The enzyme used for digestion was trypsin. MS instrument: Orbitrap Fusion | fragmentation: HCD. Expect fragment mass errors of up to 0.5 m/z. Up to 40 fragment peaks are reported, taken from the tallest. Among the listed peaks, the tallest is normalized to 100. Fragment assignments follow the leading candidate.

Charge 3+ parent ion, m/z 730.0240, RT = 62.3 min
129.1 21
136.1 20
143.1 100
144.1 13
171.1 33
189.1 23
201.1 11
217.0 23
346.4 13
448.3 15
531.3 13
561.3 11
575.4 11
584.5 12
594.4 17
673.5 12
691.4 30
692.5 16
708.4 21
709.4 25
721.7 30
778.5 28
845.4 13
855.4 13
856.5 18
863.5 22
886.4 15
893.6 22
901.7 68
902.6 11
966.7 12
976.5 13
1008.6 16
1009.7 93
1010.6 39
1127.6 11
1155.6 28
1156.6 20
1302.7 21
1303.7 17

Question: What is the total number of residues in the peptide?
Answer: It has 20 residues.

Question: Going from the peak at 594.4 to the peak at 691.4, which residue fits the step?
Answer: Subtraction gives 97.0, which matches the residue mass of proline (P) (97.1).

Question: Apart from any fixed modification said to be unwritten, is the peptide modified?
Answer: No, none to report.

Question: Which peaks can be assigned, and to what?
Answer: y(5)+ = 594.4 | y(6)+ +P = 691.4 | y(6)++ = 346.4 | y(7)+ +S = 778.5 | y(8)+ +D = 893.6 | y(9)+ +D = 1008.6 | y(10)+ +F = 1155.6 | y(11)+ +F = 1302.7 | y(12)++ +L = 708.4 | y(16)++ = 901.7 | y(18)++ +SE = 1009.7 | b(2)+ +GI = 171.1 | b(9)+ = 886.4 | y(1)-H2O+ = 129.1 | a(2)+ = 143.1 | a(6)+ = 531.3 | y(18)+++ or y(6)-H2O+ = 673.5 | y(6)+ M+1 = 692.5 | y(10)+ M+1 = 1156.6 | y(11)+ M+1 = 1303.7

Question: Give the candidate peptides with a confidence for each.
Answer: GISEGDDVLFFDDSPPPRPK - 0.99

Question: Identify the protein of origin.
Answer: Protein MCM10 homolog (Mcm10, Q0VBD2), residues 643 to 662.

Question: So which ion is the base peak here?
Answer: Ion: a(2)+. m/z: 143.1. Corresponds to the first 2 residues (GI), charge 1+, minus CO.

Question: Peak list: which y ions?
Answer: y5, y6, y7, y8, y9, y10, y11, y12, y16 and y18.